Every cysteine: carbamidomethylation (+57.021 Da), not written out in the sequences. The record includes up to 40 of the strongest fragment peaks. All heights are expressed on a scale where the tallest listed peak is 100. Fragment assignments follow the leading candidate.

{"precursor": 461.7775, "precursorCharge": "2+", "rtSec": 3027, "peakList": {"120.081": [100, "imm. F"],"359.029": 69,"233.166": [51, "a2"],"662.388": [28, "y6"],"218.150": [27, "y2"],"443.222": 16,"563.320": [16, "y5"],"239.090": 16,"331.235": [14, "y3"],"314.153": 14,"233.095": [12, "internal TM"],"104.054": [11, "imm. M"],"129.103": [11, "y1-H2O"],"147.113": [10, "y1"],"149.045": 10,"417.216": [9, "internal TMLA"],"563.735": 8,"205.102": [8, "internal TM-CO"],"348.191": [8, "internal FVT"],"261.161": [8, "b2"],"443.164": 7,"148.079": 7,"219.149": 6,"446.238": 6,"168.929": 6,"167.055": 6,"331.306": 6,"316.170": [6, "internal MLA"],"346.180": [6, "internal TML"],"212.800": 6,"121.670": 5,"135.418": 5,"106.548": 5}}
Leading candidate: IFVTMLAK (0.99)
Modifications: none | Elemental formula: C44H75N9O10S | Theoretical neutral mass: 921.5358 Da | Precursor error: +5.1 ppm | Backbone bonds with an ion: 5 of 7 | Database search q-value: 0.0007 | Measured neutral mass: 921.540 Da

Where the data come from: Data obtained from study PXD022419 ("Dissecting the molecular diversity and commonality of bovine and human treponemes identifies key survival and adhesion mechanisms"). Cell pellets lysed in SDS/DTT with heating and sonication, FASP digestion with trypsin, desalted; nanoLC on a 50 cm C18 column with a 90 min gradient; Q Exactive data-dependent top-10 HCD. Peptides were generated by digestion with trypsin. The experiment used Q Exactive as its mass spectrometer.